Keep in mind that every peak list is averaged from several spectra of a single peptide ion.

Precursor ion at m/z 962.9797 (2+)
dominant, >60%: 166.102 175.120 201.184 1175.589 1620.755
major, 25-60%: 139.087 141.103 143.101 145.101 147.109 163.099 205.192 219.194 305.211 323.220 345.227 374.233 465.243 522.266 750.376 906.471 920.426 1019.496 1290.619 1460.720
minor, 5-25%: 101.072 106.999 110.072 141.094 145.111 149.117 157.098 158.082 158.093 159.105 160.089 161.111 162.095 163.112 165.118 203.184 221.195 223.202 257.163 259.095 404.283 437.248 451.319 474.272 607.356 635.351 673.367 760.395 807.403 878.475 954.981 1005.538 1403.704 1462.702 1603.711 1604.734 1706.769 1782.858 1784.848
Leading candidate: (itraq8)-C(cam)GLDGVVC(cam)SAQEAVR
Conf.: 99%
Modifications: an iTRAQ 8-plex tag on the N-terminus, carbamidomethylation on C1 and carbamidomethylation on C8
Molecular formula: C71[13C]7H133N24[15N]O27S2
Cleavages seen: 12 of 14
Organism: Escherichia coli
Order not fixed by the main ion series: A10-Q11, A13-V14
Fragment assignments: y1 = 175.12 | y3 = 345.23 | y4 = 474.27 | y6 = 673.37 | y7 = 760.40 | y8 = 920.43 | y9 = 1019.50 | y11 = 1175.59 | y12 = 1290.62 | y13 = 1403.70 | y14 = 1460.72 | b1 = 465.24 | b2 = 522.27 | b3 = 635.35 | b4 = 750.38 | b5 = 807.40 | b6 = 906.47 | b7 = 1005.54 | y1-NH3 = 158.09 | y2-NH3 = 257.16 | a1 = 437.25 | a3 = 607.36 | a6 = 878.48 | GV internal = 157.10 | immonium Q = 101.07 | tag ion = 305.21

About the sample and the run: Material from Escherichia coli was analysed. The peptide ions were fragmented by HCD.